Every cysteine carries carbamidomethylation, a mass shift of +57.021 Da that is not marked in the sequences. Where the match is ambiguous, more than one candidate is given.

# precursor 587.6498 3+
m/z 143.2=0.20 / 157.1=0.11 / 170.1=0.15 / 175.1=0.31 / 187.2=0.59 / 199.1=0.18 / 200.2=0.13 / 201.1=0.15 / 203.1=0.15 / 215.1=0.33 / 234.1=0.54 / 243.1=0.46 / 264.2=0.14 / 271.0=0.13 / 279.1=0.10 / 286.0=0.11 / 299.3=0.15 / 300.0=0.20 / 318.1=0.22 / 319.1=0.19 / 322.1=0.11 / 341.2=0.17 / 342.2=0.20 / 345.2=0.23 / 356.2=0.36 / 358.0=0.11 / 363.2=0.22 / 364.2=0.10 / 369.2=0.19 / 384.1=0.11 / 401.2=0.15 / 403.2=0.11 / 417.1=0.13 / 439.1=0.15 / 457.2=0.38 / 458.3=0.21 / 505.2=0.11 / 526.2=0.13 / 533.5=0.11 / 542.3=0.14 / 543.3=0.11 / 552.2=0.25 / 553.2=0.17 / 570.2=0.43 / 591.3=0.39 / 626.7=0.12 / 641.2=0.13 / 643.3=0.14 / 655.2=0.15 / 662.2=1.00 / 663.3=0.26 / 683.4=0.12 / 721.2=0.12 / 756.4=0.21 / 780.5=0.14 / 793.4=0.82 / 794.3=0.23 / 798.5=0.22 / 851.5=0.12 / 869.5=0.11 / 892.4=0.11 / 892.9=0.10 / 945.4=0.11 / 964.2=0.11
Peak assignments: 234.1 (y2), 363.2 (y3), 591.3 (y5), 662.2 (y6), 793.4 (y7), 892.4 (y8), 215.1 (b2), 457.2 (b4), 570.2 (b5), 683.4 (b6), 798.5 (b7), 869.5 (b8), 643.3 (b12²⁺), 345.2 (y3-H2O), 187.2 (a2), 542.3 (a5), 663.3 (y6 isotope), 794.3 (y7 isotope)
Likeliest peptide: TLLEIIDAVMADIESK (secure)
Elemental formula: C77H133N17O27S; Calculated mass: 1759.9278 Da; Intensity explained: 46%; Bond coverage: 12 of 15; Protein's organism: Trichodesmium erythraeum; Observed mass: 1759.928 Da; Order not fixed by the main ion series: T1-L2, L3-E4, S15-K16

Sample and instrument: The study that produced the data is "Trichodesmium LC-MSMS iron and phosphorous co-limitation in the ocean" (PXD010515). Source species: Trichodesmium erythraeum IMS101. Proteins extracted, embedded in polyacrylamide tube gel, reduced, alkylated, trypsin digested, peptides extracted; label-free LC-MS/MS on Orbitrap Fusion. Conditions of this sample: strain: IMS101. Protein digestion was performed with trypsin. MS instrument: Orbitrap Fusion. Fragment tolerance: 0.5 m/z.